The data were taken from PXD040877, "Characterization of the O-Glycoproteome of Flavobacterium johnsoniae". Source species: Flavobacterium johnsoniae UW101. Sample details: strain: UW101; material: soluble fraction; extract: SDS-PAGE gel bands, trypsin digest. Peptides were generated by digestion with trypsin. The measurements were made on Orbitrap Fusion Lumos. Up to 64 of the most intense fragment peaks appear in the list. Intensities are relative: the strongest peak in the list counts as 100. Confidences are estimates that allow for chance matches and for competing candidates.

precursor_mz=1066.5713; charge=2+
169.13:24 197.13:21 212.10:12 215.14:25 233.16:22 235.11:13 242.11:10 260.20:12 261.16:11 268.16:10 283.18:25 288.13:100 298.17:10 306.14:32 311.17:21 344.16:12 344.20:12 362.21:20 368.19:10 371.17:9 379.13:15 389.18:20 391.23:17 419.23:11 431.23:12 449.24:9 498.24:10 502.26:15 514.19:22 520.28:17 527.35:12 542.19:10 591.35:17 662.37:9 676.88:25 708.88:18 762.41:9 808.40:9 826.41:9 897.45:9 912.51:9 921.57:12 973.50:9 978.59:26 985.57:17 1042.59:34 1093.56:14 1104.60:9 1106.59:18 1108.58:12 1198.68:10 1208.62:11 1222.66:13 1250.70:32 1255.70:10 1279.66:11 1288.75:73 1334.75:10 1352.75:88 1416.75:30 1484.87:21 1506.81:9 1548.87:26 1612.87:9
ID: ASFITPVPGGVGPM(ox)TIAM(ox)LLK
Probability correct: 0.90
Modified residues: oxidation on M14 and oxidation on M18; Chemical formula: C97H162N22O27S2; Monoisotopic mass: 2131.1421 Da; Precursor mass error: -6.6 ppm; Matched intensity: 50%; Backbone bonds with an ion: 7 of 20; Measured neutral mass: 2131.128 Da
Identified fragments:
mz,ion
212.10,int(PGG)
260.20,y2
288.13,b3-H2O
298.17,int(TPV)
306.14,b3
311.17,int(VPGG)
344.20,int(FIT-H2O)
362.21,int(FIT)
368.19,int(PGGVG)
391.23,a4
419.23,b4
449.24,int(SFIT)
502.26,b5-H2O
520.28,b5
527.35,y5-CH4SO
591.35,y5
676.88,y14-CH4SO(2+)
708.88,y14(2+)
985.57,y9-CH4SO
1042.59,y10-CH4SO
1106.59,y10
1198.68,y12-CH4SO
1255.70,y13-CH4SO
1352.75,y14-CH4SO
1416.75,y14
1548.87,y16-CH4SO